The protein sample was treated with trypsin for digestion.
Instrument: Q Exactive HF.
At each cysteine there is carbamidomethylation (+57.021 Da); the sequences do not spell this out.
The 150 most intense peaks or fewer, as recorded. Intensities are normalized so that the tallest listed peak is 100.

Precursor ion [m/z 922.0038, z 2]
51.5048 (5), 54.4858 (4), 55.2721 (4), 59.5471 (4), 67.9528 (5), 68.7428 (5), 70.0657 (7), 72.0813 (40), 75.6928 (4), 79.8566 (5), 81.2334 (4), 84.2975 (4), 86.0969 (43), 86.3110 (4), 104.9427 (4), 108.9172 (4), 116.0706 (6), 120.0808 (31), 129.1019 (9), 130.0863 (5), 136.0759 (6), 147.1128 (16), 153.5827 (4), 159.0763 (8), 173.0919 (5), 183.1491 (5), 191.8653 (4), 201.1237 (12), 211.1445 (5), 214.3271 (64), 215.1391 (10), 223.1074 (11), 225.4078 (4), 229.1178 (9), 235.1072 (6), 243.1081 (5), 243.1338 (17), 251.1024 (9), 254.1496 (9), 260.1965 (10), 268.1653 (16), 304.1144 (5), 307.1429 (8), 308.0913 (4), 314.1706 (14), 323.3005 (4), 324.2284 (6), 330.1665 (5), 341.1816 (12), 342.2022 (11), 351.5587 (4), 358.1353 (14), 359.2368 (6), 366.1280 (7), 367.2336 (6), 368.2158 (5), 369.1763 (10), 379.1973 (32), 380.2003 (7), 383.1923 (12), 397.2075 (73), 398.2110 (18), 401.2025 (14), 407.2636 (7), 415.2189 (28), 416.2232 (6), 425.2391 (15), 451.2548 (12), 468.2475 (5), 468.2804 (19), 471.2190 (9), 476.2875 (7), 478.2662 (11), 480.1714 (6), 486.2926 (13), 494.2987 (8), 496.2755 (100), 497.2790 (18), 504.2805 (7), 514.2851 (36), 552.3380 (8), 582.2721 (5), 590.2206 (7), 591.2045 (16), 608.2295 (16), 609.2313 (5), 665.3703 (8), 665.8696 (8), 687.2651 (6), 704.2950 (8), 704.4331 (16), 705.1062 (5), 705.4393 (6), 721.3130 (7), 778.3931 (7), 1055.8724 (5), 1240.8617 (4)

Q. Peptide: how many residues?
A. 16 residues in total.

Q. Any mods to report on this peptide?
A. None.

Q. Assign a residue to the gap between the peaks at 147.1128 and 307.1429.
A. Difference 160.0301, in line with cysteine (C) with carbamidomethylation (residue mass 160.0306).

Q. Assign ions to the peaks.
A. 147.1128 = y1+ +K; 307.1429 = y2+ +C; 582.2721 = y4+ +FQ; 778.3931 = y6+ +PV; 665.3703 = y11++; 243.1338 = b2+ +EL; 314.1706 = b3+ +A; 415.2189 = b4+ +T; 514.2851 = b5+ +V; 129.1019 = y1-H2O+; 130.0863 = y1-NH3+; 397.2075 = b4-H2O+; 496.2755 = b5-H2O+; 215.1391 = a2+; 486.2926 = a5+; 173.0919 = int. AT; 183.1491 = int. PL-CO; 201.1237 = int. TV; 211.1445 = int. PL; 229.1178 = int. LD; 324.2284 = int. PLI; 342.2022 = int. ILD; 425.2391 = int. LDPV; 552.3380 = int. PLILD; 70.0657 = imm P; 72.0813 = imm V; 86.0969 = imm L/I; 120.0808 = imm F; 398.2110 = b4-H2O+ M+1; 416.2232 = b4+ M+1; 497.2790 = b5-H2O+ M+1; 665.8696 = y11++ M+1

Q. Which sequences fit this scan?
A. ELATVPLILDPVFQCK, probability 98%

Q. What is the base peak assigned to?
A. The peak at m/z 496.2755 is b5-H2O+: the first 5 residues (ELATV), charge 1+ after loss of water.

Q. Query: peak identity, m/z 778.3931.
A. That peak, m/z 778.3931, is y6+: the last 6 residues (PVFQCK), charge 1+.

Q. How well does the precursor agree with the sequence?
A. Error -1.7 ppm vs. calculated m/z 922.0053.